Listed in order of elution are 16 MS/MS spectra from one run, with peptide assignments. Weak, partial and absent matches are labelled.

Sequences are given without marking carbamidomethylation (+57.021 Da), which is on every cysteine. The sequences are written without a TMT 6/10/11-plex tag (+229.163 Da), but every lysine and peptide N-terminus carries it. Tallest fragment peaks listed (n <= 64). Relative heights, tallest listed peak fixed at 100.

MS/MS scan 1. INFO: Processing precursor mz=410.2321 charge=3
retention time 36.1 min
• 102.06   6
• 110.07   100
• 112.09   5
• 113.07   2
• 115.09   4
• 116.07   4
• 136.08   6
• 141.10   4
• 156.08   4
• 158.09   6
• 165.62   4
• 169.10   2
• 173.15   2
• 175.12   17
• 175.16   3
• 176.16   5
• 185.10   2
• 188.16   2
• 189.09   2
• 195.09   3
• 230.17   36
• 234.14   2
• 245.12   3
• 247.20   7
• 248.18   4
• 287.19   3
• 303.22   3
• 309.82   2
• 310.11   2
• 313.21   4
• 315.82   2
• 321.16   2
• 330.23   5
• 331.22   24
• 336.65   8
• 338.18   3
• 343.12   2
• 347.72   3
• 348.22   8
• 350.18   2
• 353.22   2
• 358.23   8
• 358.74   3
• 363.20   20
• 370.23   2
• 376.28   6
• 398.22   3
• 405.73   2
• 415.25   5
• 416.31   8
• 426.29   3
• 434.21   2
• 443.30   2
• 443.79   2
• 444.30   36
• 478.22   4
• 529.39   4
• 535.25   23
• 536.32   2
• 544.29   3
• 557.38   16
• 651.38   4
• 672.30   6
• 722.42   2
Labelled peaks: 175.12 (y1 +R); 363.20 (y3 +TS); 478.22 (y4 +D); 535.25 (y5 +G); 672.30 (y6 +H); 336.65 (y6(2+)); 331.22 (b1 +T); 444.30 (b2 +L); 557.38 (b3 +I); 347.72 (b4(2+) +H); 158.09 (y1-NH3); 245.12 (y2-NH3); 426.29 (b2-H2O); 303.22 (a1); 416.31 (a2); 529.39 (a3); 189.09 (internal TS); 195.09 (internal HG); 310.11 (internal HGD); 110.07 (H immonium); 112.09 (R-NH3 immonium); 230.17 (intact tag)
First choice: TLIHGDTSR, probability 0.75

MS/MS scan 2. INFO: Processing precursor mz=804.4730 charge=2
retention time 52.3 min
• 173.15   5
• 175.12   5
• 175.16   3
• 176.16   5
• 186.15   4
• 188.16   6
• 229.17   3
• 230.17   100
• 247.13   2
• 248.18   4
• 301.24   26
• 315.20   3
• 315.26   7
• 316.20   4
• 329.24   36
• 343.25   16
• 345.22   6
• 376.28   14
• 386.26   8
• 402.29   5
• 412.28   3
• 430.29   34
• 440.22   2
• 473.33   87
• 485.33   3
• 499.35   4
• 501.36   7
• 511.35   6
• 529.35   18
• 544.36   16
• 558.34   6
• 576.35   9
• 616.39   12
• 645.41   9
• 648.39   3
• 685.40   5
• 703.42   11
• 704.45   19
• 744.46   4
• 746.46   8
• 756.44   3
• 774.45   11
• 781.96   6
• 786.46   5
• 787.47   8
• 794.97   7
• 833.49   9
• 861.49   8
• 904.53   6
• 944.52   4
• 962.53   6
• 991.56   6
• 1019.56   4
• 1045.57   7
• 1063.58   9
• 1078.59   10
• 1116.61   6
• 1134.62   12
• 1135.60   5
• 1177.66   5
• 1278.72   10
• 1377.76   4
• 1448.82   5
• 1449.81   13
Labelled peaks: 376.28 (y1 +K); 1177.66 (y8); 343.25 (b1 +L); 430.29 (b2 +S); 529.35 (b3 +V); 412.28 (b2-H2O); 511.35 (b3-H2O); 315.26 (a1); 402.29 (a2); 501.36 (a3); 230.17 (intact tag)
First choice: LSVLDLSCNK selected as M+1, probability 0.25

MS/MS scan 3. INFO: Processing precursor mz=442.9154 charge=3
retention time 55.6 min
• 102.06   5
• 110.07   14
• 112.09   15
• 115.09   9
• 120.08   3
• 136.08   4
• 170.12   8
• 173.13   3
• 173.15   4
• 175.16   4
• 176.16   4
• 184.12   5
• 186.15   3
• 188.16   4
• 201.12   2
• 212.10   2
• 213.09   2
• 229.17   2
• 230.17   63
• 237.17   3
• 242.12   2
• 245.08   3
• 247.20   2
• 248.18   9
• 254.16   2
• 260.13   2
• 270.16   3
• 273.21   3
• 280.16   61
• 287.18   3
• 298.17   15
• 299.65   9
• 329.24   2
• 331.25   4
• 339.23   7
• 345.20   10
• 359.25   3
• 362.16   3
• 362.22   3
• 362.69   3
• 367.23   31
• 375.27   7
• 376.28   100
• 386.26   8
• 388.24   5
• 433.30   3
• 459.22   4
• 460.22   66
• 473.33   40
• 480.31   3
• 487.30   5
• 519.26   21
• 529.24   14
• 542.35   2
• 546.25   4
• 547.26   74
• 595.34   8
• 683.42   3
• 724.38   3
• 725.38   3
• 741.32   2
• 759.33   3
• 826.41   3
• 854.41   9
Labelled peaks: 376.28 (y1 +K); 473.33 (y2 +P); 237.17 (y2(2+)); 683.42 (y4 +D(-18.01)L); 345.20 (b1 +D); 460.22 (b2 +D); 547.26 (b3 +S); 741.32 (b5 +PD(-18.01)); 854.41 (b6 +L); 359.25 (y1-NH3); 529.24 (b3-H2O); 519.26 (a3); 826.41 (a6); 230.17 (intact tag)
First choice: DDSPD(-18.01)LPK, probability 0.80

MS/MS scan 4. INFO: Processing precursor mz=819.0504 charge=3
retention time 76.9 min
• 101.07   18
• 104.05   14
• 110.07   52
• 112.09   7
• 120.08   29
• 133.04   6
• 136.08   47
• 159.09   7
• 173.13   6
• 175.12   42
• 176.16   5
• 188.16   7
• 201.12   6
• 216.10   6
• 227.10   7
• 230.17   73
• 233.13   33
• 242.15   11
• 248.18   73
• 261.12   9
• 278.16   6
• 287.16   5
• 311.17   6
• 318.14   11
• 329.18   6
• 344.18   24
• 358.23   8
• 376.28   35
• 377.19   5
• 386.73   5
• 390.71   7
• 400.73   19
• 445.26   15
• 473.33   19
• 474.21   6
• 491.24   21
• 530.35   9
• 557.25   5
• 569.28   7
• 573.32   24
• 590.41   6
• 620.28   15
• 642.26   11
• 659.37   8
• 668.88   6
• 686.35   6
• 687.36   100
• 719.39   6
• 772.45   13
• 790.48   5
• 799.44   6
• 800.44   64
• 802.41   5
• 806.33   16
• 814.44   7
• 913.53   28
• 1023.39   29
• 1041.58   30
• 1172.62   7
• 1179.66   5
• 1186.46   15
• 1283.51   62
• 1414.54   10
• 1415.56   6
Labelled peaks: 175.12 (y1 +R); 377.19 (y3 +MA); 491.24 (y4 +N); 620.28 (y5 +Q(+0.98)); 806.33 (y7 +GE); 1023.39 (y9 +GC); 1186.46 (y10 +Y); 1283.51 (y11 +P); 642.26 (y11(2+)); 1414.54 (y12 +M); 445.26 (b2 +NT); 573.32 (b3 +Q); 687.36 (b4 +N); 800.44 (b5 +L); 913.53 (b6 +L); 1041.58 (b7 +Q); 1172.62 (b8 +M); 474.21 (y4-NH3); 772.45 (a5); 233.13 (internal PY-CO); 242.15 (internal LQ); 261.12 (internal PY); 318.14 (internal PYG); 101.07 (Q immonium); 104.05 (M immonium); 112.09 (R-NH3 immonium); 133.04 (C(cam) immonium); 136.08 (Y immonium); 230.17 (intact tag)
First choice: NTQNLLQMPYGCGEQ(+0.98)NMAR, probability 0.95
Cleavages seen: 14 of 18

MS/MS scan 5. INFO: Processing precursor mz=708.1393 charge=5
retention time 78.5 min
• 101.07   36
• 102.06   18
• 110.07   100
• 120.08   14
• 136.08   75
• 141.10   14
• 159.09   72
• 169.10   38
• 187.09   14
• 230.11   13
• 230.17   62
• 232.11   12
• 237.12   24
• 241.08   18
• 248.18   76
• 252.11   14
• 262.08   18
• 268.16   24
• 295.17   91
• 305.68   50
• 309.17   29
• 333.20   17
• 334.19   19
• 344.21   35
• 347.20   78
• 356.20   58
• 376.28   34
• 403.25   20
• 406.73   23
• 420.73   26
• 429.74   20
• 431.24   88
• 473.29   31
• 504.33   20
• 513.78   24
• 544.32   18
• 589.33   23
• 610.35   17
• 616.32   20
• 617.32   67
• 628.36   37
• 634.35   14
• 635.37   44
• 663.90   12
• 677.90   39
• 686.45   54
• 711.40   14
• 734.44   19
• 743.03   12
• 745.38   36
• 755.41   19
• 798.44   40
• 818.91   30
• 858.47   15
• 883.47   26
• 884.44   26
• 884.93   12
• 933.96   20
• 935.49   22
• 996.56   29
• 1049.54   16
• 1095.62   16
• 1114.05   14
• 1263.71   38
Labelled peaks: 376.28 (y1 +K); 504.33 (y2 +Q); 884.44 (y12(2+)); 1114.05 (y16(2+)); 743.03 (y16(3+)); 344.21 (b1 +N); 431.24 (b2 +S); 617.32 (b3 +W); 745.38 (b4 +Q); 403.25 (a2); 589.33 (a3); 101.07 (Q immonium); 102.06 (E immonium); 110.07 (H immonium); 136.08 (Y immonium); 159.09 (W immonium); 230.17 (intact tag)
First choice: NSWQEGDTYTCVVMHE(+14.02)ALHNH(+15.99)YTQK, probability 0.10; NSWQEGDTYTCVVMH(+15.99)E(+14.02)ALHNHYTQK, probability 0.10; NSWQEGDTYTCVVMHE(+14.02)ALH(+15.99)NHYTQK, probability 0.10; NSWQEGDTYTCVVM(+15.99)HE(+14.02)ALHNHYTQK, probability 0.10

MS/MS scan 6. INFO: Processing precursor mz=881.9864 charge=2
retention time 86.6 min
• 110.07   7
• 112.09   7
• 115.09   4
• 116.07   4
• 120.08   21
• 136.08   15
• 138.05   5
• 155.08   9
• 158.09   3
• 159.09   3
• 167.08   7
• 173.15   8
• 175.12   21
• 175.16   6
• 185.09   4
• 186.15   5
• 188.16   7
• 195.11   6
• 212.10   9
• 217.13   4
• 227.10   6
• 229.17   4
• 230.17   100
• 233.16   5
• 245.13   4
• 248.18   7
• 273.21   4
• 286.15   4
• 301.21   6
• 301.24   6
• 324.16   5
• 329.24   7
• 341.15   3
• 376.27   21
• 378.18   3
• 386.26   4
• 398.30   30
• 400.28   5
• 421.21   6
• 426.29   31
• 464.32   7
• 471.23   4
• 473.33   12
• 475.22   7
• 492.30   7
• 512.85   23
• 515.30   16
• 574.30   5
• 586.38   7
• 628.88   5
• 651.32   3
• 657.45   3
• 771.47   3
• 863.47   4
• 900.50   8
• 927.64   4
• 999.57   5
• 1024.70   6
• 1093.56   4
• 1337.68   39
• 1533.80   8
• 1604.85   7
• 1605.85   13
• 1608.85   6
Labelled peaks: 175.12 (y1 +R); 651.32 (y5); 863.47 (y7 +VL); 1093.56 (y9 +TE); 1337.68 (y11 +PF); 426.29 (b2 +PV); 771.47 (b5 +PFT); 900.50 (b6 +E); 999.57 (b7 +V); 158.09 (y1-NH3); 286.15 (y2-NH3); 471.23 (y4-NH3); 398.30 (a2); 475.22 (internal PFTE); 112.09 (R-NH3 immonium); 120.08 (F immonium); 136.08 (Y immonium); 230.17 (intact tag)
First choice: PVPFTEVLYNAQR, probability 0.99
Cleavages seen: 7 of 12

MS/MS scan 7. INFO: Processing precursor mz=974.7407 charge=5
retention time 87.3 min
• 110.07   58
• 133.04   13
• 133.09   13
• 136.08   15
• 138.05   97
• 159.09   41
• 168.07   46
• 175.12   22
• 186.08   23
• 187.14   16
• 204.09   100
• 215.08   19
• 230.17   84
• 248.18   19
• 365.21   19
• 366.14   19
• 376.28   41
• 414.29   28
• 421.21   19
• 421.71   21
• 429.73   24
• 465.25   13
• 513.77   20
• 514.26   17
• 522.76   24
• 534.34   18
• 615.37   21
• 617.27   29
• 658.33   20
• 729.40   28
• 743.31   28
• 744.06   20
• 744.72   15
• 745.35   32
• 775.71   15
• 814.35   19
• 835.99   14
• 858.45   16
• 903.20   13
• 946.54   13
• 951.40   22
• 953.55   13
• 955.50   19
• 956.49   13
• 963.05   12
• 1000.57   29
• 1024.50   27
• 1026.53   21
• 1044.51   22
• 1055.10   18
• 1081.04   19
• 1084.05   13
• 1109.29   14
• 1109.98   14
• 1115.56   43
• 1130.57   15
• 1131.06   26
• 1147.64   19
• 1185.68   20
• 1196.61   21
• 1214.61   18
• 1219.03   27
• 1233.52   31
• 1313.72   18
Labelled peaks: 376.28 (y1 +K); 534.34 (y3 +GT); 1313.72 (y10); 835.99 (y11(2+) +K); 1055.10 (y15(2+)); 903.20 (y19(3+)); 1000.57 (y21(3+) +YE); 1109.29 (y25(3+)); 1147.64 (y26(3+) +D); 1219.03 (y28(3+) +TL); 414.29 (b2 +AI); 615.37 (b4 +SN); 729.40 (b5 +N); 858.45 (b6 +E); 1044.51 (b8 +AD); 1115.56 (b9 +A); 1214.61 (b10 +V); 465.25 (y6-H2O(2+)); 1026.53 (b8-H2O); 1196.61 (b10-H2O); 110.07 (H immonium); 136.08 (Y immonium); 230.17 (intact tag)
First choice: AISNNEADAVTLDGGLVYEAGLKPNNLKPVVAEFHGTK selected as M+1, probability 0.25; AISNNEADAVTLDGGLVYEAGLKPN(+0.98)NLKPVVAEFHGTK, probability 0.20; AISNNEADAVTLDGGLVYEAGLKPNN(+0.98)LKPVVAEFHGTK, probability 0.20

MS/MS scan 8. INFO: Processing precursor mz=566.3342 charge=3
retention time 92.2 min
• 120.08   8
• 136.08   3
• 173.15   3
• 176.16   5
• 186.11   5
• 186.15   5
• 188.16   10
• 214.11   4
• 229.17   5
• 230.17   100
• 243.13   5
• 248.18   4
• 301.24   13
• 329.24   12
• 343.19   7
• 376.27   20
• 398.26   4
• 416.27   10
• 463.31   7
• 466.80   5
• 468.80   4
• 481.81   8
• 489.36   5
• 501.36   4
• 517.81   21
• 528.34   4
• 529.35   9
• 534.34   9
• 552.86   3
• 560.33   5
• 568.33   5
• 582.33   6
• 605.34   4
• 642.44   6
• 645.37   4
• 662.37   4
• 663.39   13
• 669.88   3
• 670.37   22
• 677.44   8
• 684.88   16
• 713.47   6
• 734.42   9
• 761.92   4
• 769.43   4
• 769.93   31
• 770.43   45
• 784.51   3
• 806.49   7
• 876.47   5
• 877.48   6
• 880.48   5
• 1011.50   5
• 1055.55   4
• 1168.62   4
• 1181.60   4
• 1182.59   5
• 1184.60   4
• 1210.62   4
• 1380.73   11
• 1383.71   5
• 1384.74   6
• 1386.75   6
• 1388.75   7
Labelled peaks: 376.27 (y1 +K); 463.31 (y2 +S); 534.34 (y3 +A); 663.39 (y4 +E); 1055.55 (y8); 1168.62 (y9 +L); 684.88 (y11(2+) +SI); 329.24 (b1 +V); 416.27 (b2 +S); 529.35 (b3 +I); 642.44 (b4 +L); 713.47 (b5 +A); 784.51 (b6 +A); 645.37 (y4-H2O); 398.26 (b2-H2O); 301.24 (a1); 501.36 (a3); 560.33 (parent-H2O(3+)); 230.17 (intact tag)
First choice: VSILAAIDEASK with a sodium ion in place of a proton (+21.982 Da) (unlocalised), probability 0.90

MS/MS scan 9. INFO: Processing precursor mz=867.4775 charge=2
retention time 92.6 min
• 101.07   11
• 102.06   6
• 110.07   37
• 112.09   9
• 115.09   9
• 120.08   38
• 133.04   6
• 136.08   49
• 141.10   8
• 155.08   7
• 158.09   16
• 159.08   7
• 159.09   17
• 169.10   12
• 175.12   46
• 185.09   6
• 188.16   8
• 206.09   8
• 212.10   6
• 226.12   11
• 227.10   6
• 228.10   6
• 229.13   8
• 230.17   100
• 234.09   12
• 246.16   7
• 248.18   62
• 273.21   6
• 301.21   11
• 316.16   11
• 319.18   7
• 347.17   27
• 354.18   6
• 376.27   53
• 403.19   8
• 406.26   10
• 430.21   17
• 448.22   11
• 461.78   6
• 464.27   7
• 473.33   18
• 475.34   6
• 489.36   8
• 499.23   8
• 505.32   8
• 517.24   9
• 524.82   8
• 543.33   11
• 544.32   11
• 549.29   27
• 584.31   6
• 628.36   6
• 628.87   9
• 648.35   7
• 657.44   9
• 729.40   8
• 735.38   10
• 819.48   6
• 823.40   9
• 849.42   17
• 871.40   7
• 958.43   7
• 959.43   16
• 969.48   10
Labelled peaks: 376.27 (y1 +K); 505.32 (y2 +E); 549.29 (b3 +GFD); 648.35 (b4 +V); 735.38 (b5 +S); 969.48 (b7 +YA); 819.48 (y5-NH3); 406.26 (a2); 102.06 (E immonium); 120.08 (F immonium); 136.08 (Y immonium); 230.17 (intact tag)
First choice: GFDVSYAFLEK, probability 0.99
Cleavages seen: 6 of 10

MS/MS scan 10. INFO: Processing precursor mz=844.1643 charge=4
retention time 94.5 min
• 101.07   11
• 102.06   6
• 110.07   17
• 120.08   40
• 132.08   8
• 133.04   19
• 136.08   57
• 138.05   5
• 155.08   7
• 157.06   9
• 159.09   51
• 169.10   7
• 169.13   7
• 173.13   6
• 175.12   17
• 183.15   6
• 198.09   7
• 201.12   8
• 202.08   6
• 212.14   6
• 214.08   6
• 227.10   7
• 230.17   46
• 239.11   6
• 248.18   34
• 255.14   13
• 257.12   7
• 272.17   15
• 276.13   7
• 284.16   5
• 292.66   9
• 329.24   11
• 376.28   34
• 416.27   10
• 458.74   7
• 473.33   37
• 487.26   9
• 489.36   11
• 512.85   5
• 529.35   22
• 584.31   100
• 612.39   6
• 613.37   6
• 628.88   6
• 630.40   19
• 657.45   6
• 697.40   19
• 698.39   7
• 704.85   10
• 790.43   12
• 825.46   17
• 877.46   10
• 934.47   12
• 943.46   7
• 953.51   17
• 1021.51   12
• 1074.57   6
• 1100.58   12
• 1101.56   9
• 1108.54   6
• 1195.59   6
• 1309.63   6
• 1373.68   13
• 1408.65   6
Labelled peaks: 175.12 (y1 +R); 272.17 (y2 +P); 487.26 (y5 +GSA); 584.31 (y6 +P); 292.66 (y6(2+)); 697.40 (y7 +I); 825.46 (y8 +Q); 953.51 (y9 +Q); 1100.58 (y10 +F); 1373.68 (y12 +SW); 329.24 (b1 +V); 416.27 (b2 +S); 529.35 (b3 +I); 630.40 (b4 +T); 790.43 (b5 +C); 877.46 (b6 +S); 934.47 (b7 +G); 1021.51 (b8 +S); 1108.54 (b9 +S); 1195.59 (b10 +S); 1309.63 (b11 +N); 255.14 (y2-NH3); 612.39 (b4-H2O); 155.08 (internal PG); 169.10 (internal AP); 173.13 (internal SI-CO); 201.12 (internal SI); 202.08 (internal SN); 257.12 (internal QQ); 276.13 (internal FQ); 101.07 (Q immonium); 120.08 (F immonium); 133.04 (C(cam) immonium); 136.08 (Y immonium); 159.09 (W immonium); 230.17 (intact tag)
First choice: VSITCSGSSSNVGTGN(+0.98)YVSWFQQIPGSAPR, probability 0.65; VSITCSGSSSNVGTGNYVSWFQQIPGSAPR selected as M+1, probability 0.20

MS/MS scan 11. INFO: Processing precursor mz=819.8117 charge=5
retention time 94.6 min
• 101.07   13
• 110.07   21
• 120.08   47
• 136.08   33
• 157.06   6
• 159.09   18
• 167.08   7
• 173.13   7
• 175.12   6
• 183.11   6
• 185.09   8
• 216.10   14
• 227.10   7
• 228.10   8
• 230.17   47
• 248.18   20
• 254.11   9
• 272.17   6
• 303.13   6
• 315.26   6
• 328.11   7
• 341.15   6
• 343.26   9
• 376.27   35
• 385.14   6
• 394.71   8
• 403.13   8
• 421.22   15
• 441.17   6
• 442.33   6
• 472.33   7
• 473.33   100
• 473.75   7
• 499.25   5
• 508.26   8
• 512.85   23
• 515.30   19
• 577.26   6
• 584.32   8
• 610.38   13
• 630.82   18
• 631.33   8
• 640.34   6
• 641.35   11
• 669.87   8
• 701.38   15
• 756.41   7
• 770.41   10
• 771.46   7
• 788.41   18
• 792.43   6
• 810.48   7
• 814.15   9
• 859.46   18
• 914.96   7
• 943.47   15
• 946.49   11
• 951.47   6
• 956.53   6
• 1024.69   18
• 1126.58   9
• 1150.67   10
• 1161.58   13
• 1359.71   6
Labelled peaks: 376.27 (y1 +K); 473.33 (y2 +P); 610.38 (y3 +H); 1126.58 (y7); 669.87 (y9(2+) +LV); 914.96 (y13(2+)); 943.47 (y14(2+) +G); 515.30 (b3 +DGL); 701.38 (b4 +W); 788.41 (b5 +S); 859.46 (b6 +A); 946.49 (b7 +S); 1161.58 (b9 +SQ); 1359.71 (b11 +VV); 770.41 (b5-H2O); 167.08 (internal PS-H2O); 185.09 (internal PS); 216.10 (internal SQ); 303.13 (internal SSQ); 328.11 (internal PDD); 385.14 (internal GPDD); 101.07 (Q immonium); 110.07 (H immonium); 120.08 (F immonium); 136.08 (Y immonium); 159.09 (W immonium); 230.17 (intact tag)
First choice: DGLWSASSQVVLPSSSTFQ(+0.98)GPDDYLVCEVQHPK selected as M+2, probability 0.50; DGLWSASSQVVLPSSSTFQGPDDYLVCEVQHPK selected as M+3, probability 0.35

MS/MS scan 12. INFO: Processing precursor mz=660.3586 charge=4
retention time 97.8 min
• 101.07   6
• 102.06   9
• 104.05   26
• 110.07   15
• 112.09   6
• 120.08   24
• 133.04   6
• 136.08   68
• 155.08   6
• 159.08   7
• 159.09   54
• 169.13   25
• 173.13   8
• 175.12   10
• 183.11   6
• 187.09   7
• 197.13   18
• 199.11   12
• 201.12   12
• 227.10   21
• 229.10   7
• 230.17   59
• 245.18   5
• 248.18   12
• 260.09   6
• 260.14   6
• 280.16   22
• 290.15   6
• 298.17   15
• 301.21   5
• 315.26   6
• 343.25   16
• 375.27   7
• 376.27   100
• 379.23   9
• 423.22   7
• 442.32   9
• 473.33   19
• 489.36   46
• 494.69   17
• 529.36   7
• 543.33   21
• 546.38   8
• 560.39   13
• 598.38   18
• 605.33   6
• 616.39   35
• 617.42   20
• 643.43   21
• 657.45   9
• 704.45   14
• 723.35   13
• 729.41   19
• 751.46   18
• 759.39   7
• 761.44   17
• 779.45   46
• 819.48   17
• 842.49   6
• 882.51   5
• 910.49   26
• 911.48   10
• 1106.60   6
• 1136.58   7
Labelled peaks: 376.27 (y1 +K); 489.36 (y2 +L); 245.18 (y2(2+)); 546.38 (y3 +G); 643.43 (y4 +P); 301.21 (b1 +A); 543.33 (b3 +LE); 729.41 (b4 +W); 529.36 (y3-NH3); 102.06 (E immonium); 136.08 (Y immonium); 159.09 (W immonium); 230.17 (intact tag)
First choice: ALEWIGSIDSSGNTGYNPGLK selected as M+1, probability 0.85
Cleavages seen: 7 of 20

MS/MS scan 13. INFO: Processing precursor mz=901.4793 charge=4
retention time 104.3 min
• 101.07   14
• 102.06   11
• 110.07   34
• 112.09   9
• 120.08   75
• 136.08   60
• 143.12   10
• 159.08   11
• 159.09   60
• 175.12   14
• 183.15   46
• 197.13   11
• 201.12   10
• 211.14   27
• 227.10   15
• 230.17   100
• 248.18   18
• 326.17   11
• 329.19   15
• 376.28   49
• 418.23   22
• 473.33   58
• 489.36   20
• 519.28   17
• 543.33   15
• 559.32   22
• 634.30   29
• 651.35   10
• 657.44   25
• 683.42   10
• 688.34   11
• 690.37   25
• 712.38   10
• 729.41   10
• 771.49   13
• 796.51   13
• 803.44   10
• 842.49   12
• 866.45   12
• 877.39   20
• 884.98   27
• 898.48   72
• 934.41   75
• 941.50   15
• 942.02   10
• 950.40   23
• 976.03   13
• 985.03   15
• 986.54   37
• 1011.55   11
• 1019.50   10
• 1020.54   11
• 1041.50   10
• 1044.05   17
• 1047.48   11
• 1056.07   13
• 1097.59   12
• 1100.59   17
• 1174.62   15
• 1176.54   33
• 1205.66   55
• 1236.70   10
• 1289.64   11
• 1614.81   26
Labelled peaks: 175.12 (y1 +R); 329.19 (y3 +GP); 688.34 (y6 +EMV); 898.48 (y8 +PL); 1011.55 (y9 +L); 1174.62 (y10 +Y); 1289.64 (y11 +D); 1614.81 (y14 +PLD); 986.54 (y15(2+) +K); 1044.05 (y16(2+) +D); 1100.59 (y17(2+) +I); 418.23 (b2 +GM); 519.28 (b3 +T); 634.30 (b4 +D); 877.39 (b6 +QD); 934.41 (b7 +G); 1047.48 (b8 +L); 1176.54 (b9 +E); 1019.50 (a8); 326.17 (internal PLD); 683.42 (internal IDKP); 101.07 (Q immonium); 102.06 (E immonium); 112.09 (R-NH3 immonium); 136.08 (Y immonium); 230.17 (intact tag)
First choice: GMTDQDGLEP(+15.99)IIDKPLDDYLPLEMVGPR selected as M+1, probability 0.90
Cleavages seen: 18 of 27

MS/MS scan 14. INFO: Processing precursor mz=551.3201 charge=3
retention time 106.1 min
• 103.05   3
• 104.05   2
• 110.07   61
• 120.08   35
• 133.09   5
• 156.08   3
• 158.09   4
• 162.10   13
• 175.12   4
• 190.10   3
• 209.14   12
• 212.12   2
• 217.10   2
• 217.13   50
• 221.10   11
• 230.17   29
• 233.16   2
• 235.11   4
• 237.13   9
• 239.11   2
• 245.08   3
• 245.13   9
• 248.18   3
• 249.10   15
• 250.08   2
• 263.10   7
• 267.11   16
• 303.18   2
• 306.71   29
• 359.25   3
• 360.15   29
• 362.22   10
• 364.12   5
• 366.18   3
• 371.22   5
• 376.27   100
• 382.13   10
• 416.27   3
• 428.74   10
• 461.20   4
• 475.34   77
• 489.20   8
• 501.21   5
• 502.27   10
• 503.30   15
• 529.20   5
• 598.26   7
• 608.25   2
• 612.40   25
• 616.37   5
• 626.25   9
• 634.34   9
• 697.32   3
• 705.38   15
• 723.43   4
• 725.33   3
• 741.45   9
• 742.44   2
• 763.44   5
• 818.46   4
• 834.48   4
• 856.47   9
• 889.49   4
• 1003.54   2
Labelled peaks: 175.12 (y1 +R); 303.18 (y3 +GA); 616.37 (y6 +LSL); 763.44 (y7 +F); 834.48 (y8 +A); 416.27 (b2 +SV); 503.30 (b3 +S); 634.34 (b4 +M); 705.38 (b5 +A); 818.46 (b6 +L); 889.49 (b7 +A); 158.09 (y1-NH3); 104.05 (M immonium); 120.08 (F immonium); 230.17 (intact tag)
First choice: SVSMALAFLSLGAR, probability 0.90
Cleavages seen: 9 of 13

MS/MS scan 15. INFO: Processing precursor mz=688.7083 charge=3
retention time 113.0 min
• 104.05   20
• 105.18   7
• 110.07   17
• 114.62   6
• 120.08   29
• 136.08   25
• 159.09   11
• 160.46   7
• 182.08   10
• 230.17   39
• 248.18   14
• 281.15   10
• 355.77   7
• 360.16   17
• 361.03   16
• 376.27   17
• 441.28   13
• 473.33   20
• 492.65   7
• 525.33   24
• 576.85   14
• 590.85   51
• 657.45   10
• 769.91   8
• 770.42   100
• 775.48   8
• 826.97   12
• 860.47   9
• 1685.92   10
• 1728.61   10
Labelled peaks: 182.08 (y1 +Y); 281.15 (y2 +V); 441.28 (b3(2+) +FFK); 525.33 (b5(2+) +PA); 590.85 (b6(2+) +M); 770.42 (b9(2+) +PFD); 826.97 (b10(2+) +L); 360.16 (internal PFD); 104.05 (M immonium); 120.08 (F immonium); 136.08 (Y immonium); 230.17 (intact tag)
First choice: FFKPAMPFDLMVY, probability 0.99
Cleavages seen: 7 of 12

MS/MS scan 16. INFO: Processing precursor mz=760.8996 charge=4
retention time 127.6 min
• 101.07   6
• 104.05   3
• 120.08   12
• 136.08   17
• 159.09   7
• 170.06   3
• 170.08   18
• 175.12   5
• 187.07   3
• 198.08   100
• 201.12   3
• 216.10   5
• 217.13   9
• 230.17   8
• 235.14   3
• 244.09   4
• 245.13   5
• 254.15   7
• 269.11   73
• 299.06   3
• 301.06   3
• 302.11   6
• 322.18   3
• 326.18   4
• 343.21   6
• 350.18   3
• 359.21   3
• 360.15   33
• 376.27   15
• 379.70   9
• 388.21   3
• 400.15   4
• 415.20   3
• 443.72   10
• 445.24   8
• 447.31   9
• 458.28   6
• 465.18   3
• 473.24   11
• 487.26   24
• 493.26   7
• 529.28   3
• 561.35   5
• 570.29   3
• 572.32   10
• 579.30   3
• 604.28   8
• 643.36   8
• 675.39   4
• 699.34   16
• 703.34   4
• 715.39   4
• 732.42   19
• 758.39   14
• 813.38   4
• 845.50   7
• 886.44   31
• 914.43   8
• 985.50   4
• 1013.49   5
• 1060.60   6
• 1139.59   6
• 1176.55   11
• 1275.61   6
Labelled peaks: 376.27 (y1 +K); 447.31 (y2 +A); 561.35 (y3 +N); 675.39 (y4 +N); 732.42 (y5 +G); 845.50 (y6 +L); 1060.60 (y8 +SQ); 359.21 (b1 +E); 458.28 (b2 +V); 572.32 (b3 +N); 643.36 (b4 +A); 758.39 (b5 +D); 886.44 (b6 +Q); 985.50 (b7 +V); 715.39 (y5-NH3); 1139.59 (b9-H2O); 415.20 (internal IWD); 465.18 (internal WDY); 101.07 (Q immonium); 120.08 (F immonium); 136.08 (Y immonium); 159.09 (W immonium); 230.17 (intact tag)
First choice: EVNADQVATVIWDYFSQLGNNAK, probability 0.99
Cleavages seen: 14 of 22

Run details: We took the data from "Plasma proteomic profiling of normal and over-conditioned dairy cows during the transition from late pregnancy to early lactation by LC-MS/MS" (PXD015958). Taxon: Bos taurus. The study asks how the plasma proteome of dairy cows changes during the transition from late pregnancy to early lactation, and whether it differs between over-conditioned (high body condition score) and normal cows. Plasma from 5 cows per group at days -49, +7 and +21 relative to calving was measured by TMT 10plex quantitative proteomics, with a pooled internal standard in each plex. The sample: strain: Holstein; material: blood plasma. The enzyme used for digestion was trypsin. MS/MS acquired on Q Exactive Plus.